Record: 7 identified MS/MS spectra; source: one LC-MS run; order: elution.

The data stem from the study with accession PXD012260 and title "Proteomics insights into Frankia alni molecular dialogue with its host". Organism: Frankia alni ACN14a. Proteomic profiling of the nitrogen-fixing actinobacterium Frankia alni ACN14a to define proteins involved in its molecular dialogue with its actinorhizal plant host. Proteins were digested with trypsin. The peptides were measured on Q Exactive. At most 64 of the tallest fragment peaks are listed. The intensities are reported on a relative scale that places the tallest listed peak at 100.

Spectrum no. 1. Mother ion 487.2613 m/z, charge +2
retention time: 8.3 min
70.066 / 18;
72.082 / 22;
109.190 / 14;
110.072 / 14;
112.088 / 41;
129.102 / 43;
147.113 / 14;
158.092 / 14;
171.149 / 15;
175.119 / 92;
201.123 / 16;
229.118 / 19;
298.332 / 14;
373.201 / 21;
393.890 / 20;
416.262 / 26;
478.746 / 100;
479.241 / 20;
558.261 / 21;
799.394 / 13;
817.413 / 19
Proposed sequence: RQASDLAGR
P(correct): 90%
Competing matches: none
Protein's organism: Frankia alni | Measured neutral mass: 972.508 Da | Order not fixed by the main ion series: Q2-D5, L6-G8
Ions assigned: y1 at 175.119, y4 at 416.262, y8 at 817.413, b5 at 558.261, b8 at 799.394, y1-17 at 158.092, prec-17(2+) at 478.746, internal DL-28 at 201.123, internal DL at 229.118, imm(R-17) at 112.088

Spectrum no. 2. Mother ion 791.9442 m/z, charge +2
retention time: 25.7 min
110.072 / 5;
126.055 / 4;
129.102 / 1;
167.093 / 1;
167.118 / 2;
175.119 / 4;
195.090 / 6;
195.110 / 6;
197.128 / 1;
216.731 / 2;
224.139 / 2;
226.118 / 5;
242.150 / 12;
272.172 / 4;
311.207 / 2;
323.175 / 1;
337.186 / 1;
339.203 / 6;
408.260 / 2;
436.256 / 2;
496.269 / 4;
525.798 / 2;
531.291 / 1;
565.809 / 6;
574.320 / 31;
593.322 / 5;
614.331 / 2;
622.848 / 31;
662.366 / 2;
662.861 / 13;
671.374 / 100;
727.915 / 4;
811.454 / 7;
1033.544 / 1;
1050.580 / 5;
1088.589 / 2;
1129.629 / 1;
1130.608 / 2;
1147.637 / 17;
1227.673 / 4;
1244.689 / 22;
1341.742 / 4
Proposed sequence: GALPPPPAAPAGSARPR
P(correct): 99%
Competing matches: none
Protein's organism: Frankia alni | Measured neutral mass: 1581.874 Da | Order not fixed by the main ion series: G1-A2, P7-A9, P10-R15
Ions assigned: y1 at 175.119, y2 at 272.172, y8 at 811.454, y11 at 1050.580, y11(2+) at 525.798, y12 at 1147.637, y12(2+) at 574.320, y13 at 1244.689, y13(2+) at 622.848, y14 at 1341.742, y14(2+) at 671.374, y15(2+) at 727.915, b3 at 242.150, b4 at 339.203, b5 at 436.256, y12-18 at 1129.629, y12-17 at 1130.608, y12-17(2+) at 565.809, y13-17(2+) at 614.331, y14-18(2+) at 662.366, y14-17(2+) at 662.861, b3-18 at 224.139, a4 at 311.207, a5 at 408.260, internal PAG at 226.118, internal PPAA at 337.186, internal PPPPAA at 531.291

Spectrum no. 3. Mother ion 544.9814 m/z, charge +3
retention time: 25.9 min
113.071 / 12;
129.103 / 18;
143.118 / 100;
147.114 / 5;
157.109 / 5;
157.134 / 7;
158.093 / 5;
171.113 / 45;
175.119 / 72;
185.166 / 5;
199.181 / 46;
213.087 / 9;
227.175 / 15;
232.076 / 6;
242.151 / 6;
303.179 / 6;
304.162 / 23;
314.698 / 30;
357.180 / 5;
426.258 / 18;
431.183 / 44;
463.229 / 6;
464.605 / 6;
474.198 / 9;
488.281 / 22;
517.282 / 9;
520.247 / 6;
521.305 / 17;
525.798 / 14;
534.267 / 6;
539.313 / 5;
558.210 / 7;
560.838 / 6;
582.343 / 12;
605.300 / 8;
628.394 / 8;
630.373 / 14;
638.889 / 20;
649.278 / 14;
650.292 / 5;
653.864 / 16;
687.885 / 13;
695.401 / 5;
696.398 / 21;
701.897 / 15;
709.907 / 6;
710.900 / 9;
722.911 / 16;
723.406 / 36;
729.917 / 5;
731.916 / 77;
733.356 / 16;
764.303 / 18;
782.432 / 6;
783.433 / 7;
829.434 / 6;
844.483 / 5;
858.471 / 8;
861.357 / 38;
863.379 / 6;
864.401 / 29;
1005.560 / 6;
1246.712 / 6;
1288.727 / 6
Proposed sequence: AVADLLHREPTVRR
P(correct): 99%
Competing matches: none
Protein's organism: Frankia alni | Measured neutral mass: 1631.922 Da | Order not fixed by the main ion series: H7-E9, P10-R13
Ions assigned: y1 at 175.119, y5 at 628.394, y5(2+) at 314.698, y8(2+) at 525.798, y9(2+) at 582.343, y10(2+) at 638.889, y11(2+) at 696.398, y11(3+) at 464.605, y12(2+) at 731.916, y12(3+) at 488.281, y13(3+) at 521.305, b2 at 171.113, b3 at 242.151, b4 at 357.180, b9 at 1005.560, b13(2+) at 729.917, y1-18 at 157.109, y1-17 at 158.093, y8-17(2+) at 517.282, y10-17(2+) at 630.373, y11-17(2+) at 687.885, y12-18(2+) at 722.911, y12-17(2+) at 723.406, a2 at 143.118, prec-17(3+) at 539.313, internal LL-28 at 199.181, internal LL at 227.175

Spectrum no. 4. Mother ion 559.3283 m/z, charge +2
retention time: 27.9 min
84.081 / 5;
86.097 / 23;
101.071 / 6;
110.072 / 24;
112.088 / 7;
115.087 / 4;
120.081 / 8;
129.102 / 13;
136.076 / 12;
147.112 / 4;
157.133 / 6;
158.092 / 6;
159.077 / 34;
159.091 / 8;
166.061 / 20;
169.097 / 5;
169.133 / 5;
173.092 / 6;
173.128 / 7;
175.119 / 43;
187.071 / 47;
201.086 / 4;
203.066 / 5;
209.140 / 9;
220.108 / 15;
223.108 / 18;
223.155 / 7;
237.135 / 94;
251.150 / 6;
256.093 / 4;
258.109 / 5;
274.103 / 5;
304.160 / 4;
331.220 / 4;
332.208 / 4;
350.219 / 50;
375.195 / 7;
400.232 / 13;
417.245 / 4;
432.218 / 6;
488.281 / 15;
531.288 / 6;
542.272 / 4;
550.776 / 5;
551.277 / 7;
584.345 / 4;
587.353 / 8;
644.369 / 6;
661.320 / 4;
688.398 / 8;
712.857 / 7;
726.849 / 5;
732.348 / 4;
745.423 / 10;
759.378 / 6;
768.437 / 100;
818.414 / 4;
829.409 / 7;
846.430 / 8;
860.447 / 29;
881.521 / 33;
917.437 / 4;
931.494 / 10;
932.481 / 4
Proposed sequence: VHLPSPAVAAR
P(correct): 90%
Competing matches: none
Protein's organism: Frankia alni | Measured neutral mass: 1116.642 Da | Order not fixed by the main ion series: V1-H2, P4-A10
Ions assigned: y1 at 175.119, y8 at 768.437, y9 at 881.521, b2 at 237.135, b3 at 350.219, y1-17 at 158.092, b3-18 at 332.208, a2 at 209.140, internal PA at 169.097, internal HL-28 at 223.155, internal HL at 251.150, imm(L/I) at 86.097, imm(H) at 110.072, imm(R-17) at 112.088

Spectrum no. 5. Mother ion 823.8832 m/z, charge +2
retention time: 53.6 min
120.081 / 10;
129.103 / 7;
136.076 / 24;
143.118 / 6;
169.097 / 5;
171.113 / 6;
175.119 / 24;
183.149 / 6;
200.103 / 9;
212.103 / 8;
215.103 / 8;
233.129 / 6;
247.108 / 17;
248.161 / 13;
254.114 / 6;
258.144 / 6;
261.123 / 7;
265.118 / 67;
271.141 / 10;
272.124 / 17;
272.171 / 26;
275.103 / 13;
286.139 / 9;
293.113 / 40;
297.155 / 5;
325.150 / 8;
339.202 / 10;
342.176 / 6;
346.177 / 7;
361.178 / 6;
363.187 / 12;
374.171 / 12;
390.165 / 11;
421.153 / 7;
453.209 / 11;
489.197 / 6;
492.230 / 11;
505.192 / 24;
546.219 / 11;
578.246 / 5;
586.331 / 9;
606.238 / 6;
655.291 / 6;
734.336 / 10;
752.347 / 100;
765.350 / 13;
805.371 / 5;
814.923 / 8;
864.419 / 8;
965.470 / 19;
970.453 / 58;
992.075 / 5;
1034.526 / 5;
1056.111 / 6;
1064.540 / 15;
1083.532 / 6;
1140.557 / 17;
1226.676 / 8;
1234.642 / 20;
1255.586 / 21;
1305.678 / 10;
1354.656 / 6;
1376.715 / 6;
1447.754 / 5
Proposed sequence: EYVDGIFAPYEDTK
P(correct): 99%
Competing matches: none
Protein's organism: Frankia alni | Measured neutral mass: 1645.752 Da | Order not fixed by the main ion series: E1-Y2, F7-A8, T13-K14
Ions assigned: y2 at 248.161, y3 at 363.187, y4 at 492.230, y5 at 655.291, y6 at 752.347, y8 at 970.453, y9 at 1083.532, y10 at 1140.557, y11 at 1255.586, y12 at 1354.656, b2 at 293.113, y1-18 at 129.103, y6-18 at 734.336, y7-18 at 805.371, b2-18 at 275.103, b3-18 at 374.171, b4-18 at 489.197, b5-18 at 546.219, a2 at 265.118, internal GI-28 at 143.118, internal AP at 169.097, internal GI at 171.113, internal VD at 215.103, internal PY-28 at 233.129, internal PY at 261.123, internal VDG at 272.124, internal DGI at 286.139, internal PYE at 390.165, internal PYED at 505.192, internal PYEDT at 606.238, imm(F) at 120.081, imm(Y) at 136.076

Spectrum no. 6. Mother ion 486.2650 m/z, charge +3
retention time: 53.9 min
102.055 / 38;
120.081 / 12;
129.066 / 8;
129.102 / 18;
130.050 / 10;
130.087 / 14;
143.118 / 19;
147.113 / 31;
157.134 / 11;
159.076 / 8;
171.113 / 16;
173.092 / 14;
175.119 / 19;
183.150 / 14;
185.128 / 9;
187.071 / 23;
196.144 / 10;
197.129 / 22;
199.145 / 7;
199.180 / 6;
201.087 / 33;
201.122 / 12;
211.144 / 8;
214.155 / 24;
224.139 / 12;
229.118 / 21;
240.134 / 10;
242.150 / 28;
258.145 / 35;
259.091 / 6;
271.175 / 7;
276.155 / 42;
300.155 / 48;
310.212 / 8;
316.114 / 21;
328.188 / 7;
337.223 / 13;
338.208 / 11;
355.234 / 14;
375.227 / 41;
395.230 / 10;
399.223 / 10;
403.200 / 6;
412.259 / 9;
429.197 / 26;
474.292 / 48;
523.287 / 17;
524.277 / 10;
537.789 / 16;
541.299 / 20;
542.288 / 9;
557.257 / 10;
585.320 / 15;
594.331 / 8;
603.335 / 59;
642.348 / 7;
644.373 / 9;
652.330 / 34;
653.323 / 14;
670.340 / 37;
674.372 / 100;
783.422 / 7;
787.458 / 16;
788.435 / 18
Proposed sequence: QIIGEELAEVVEK
P(correct): 90%
Competing matches: none
Protein's organism: Frankia alni | Measured neutral mass: 1455.773 Da | Order not fixed by the main ion series: Q1-I2
Ions assigned: y1 at 147.113, y2 at 276.155, y3 at 375.227, y4 at 474.292, y5 at 603.335, y6 at 674.372, y7 at 787.458, b2 at 242.150, b3 at 355.234, b4 at 412.259, b5 at 541.299, b6 at 670.340, b7 at 783.422, y1-18 at 129.102, y1-17 at 130.087, y2-18 at 258.145, y5-18 at 585.320, b2-18 at 224.139, b3-18 at 337.223, b3-17 at 338.208, b4-17 at 395.230, b5-18 at 523.287, b5-17 at 524.277, b6-18 at 652.330, a2 at 214.155, a6 at 642.348, internal IG-28 at 143.118, internal LA-28 at 157.134, internal GE-28 at 159.076, internal IG at 171.113, internal AE-28 at 173.092, internal LA at 185.128, internal GE at 187.071, internal VV at 199.145, internal AE at 201.087, internal EV-28 at 201.122, internal EV at 229.118, internal EE at 259.091, internal IGE at 300.155, internal GEE at 316.114, internal EVV at 328.188, internal AEVV at 399.223, internal IGEE at 429.197, imm(E) at 102.055

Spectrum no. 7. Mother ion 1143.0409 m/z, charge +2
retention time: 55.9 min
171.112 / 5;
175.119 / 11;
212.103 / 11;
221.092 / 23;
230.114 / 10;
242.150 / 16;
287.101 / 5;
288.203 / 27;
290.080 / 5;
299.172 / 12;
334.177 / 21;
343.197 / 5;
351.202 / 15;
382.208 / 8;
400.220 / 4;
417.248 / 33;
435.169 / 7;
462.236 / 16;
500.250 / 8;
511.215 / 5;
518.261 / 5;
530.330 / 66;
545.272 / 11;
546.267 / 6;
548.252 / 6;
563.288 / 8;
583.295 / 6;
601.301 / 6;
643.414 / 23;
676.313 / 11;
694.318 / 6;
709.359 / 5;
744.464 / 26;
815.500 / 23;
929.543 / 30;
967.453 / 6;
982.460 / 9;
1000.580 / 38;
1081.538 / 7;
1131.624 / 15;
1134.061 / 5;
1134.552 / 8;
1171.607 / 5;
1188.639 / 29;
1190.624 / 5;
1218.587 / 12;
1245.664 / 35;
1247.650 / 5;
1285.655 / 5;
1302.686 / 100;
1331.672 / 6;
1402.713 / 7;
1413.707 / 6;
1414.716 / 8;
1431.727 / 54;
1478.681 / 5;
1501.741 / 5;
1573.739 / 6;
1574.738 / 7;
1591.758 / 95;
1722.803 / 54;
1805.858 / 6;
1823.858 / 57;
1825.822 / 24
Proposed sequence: YGLQTMC[Carbamidomethyl]EGGGMANATIIERL
P(correct): 99%
Competing matches: none
Protein's organism: Frankia alni | Measured neutral mass: 2284.067 Da | Order not fixed by the main ion series: Y1-G2, R20-L21
Ions assigned: y2 at 288.203, y3 at 417.248, y4 at 530.330, y5 at 643.414, y6 at 744.464, y7 at 815.500, y8 at 929.543, y9 at 1000.580, y10 at 1131.624, y11 at 1188.639, y12 at 1245.664, y13 at 1302.686, y14 at 1431.727, y15 at 1591.758, y16 at 1722.803, y17 at 1823.858, b2 at 221.092, b3 at 334.177, b4 at 462.236, b5 at 563.288, b6 at 694.318, y3-17 at 400.220, y11-17 at 1171.607, y13-17 at 1285.655, y14-18 at 1413.707, y15-18 at 1573.739, y15-17 at 1574.738, y18-18(2+) at 967.453, b5-18 at 545.272, b6-18 at 676.313, internal GL at 171.112, internal QT-18 at 212.103, internal QT at 230.114, internal LQ at 242.150, internal C[Carbamidomethyl]E at 290.080, internal GLQ at 299.172, internal LQT at 343.197, y14-18+i at 1414.716